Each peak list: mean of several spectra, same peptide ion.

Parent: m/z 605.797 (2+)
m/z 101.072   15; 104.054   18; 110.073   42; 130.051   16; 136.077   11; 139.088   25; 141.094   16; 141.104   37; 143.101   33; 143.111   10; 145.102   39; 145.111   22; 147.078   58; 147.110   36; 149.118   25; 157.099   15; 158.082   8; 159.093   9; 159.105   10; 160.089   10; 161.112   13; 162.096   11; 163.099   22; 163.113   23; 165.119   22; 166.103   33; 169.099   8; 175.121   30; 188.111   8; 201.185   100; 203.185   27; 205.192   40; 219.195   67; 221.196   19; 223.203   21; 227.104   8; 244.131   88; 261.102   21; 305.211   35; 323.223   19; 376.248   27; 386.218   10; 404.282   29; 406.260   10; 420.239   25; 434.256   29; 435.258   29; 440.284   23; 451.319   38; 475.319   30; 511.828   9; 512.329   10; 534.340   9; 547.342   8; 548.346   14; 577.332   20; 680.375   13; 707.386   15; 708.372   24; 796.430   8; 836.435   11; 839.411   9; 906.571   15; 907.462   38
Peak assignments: 244.13 (y2), 147.08 (y1), 305.21 (intact tag), 708.37 (b4), 577.33 (b3), 104.05 (immonium M), 130.05 (y1-NH3), 101.07 (immonium Q), 680.38 (a4), 406.26 (b1), 839.41 (b5), 227.10 (y2-NH3)
Best hit: (+304.21)-TGNMMQPQ [secure, 99%]
Explained intensity: 21%
Backbone bonds with an ion: 6 of 7
From protein: Valine--tRNA ligase (valS, P07118)
Location: 582-589
Order taken from the database: G2-N3

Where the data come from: Sample organism: Escherichia coli. Peptides were fragmented with HCD.